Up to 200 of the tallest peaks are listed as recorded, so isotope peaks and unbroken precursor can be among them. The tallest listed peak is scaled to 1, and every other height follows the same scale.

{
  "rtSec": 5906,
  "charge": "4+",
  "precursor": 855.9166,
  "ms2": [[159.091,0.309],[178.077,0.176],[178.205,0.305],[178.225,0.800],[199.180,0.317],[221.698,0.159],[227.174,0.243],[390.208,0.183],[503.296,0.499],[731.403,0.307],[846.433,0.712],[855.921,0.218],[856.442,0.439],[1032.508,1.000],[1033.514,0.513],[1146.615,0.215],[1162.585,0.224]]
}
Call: LLNTWTNRYPDAK[GG]MDPMNIWDDIITNR - 90%
Modifications: a diglycine remnant of ubiquitin on K13
Calculated mass: 3419.6391 Da
Explained intensity: 68%
From protein: DNA-dependent protein kinase catalytic subunit (PRKDC, P78527)
Fragment assignments: 390.208 -> y3 +TNR, 503.296 -> y4 +I, 731.403 -> y6 +DI, 846.433 -> y7 +D, 1032.508 -> y8 +W, 227.174 -> b2 +LL, 1162.585 -> b9, 199.180 -> a2, 855.921 -> p^4, 159.091 -> imm(W), 1033.514 -> y8 13C

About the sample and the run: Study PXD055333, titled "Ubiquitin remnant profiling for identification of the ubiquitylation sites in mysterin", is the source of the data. This sample is of Homo sapiens origin. Sample details: strain: HEK293T; material: cells; genotype: mysterin RZ finger mutant (H4509A) overexpression; extract: K-ε-GG ubiquitin remnant peptide enrichment. Digestion of the proteins employed trypsin. The mass spectrometer used was Orbitrap Fusion Lumos, with HCD as the fragmentation method.